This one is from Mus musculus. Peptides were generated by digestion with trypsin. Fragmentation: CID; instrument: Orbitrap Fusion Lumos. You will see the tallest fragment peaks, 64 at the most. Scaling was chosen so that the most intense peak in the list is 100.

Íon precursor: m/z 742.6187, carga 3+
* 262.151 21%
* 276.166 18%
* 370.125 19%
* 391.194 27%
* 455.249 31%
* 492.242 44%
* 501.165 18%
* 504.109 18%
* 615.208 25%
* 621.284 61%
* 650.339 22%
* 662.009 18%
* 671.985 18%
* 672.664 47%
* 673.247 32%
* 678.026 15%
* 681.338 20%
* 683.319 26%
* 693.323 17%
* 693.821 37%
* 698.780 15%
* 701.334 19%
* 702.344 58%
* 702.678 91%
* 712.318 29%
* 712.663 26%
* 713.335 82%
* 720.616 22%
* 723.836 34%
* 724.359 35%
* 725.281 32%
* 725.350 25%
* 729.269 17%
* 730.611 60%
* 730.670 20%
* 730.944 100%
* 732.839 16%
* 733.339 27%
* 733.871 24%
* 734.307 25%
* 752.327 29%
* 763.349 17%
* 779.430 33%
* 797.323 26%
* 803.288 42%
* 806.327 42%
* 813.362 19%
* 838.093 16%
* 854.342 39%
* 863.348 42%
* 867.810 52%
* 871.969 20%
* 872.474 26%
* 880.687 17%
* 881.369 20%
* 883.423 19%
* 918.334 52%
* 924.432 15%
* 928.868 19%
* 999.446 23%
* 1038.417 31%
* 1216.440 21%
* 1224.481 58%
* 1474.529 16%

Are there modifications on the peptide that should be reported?
Yes, the peptide carries cyclisation to pyroglutamate on the N-terminus.

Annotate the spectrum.
mz,ion
276.166,y2 +TR
391.194,y3 +D
492.242,y4 +T
621.284,y5 +E
752.327,y6 +M
881.369,y7 +E
698.780,y11^2+
806.327,y13^2+ +SQ
863.348,y14^2+ +N
928.868,y15^2+ +M
370.125,b3 +[Gln->pyro-Glu]-QEE
501.165,b4 +M
615.208,b5 +N
1216.440,b10
1474.529,b12 +EE
734.307,y6-H2O
797.323,y13-H2O^2+
854.342,y14-H2O^2+

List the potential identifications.
[Gln->pyro-Glu]-QEEMNSQQEEEEMETDTR
Probability correct: 0.99
Other contenders: none in contention

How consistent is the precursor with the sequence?
The error is -1.3 ppm relative to the theoretical m/z of 742.6197.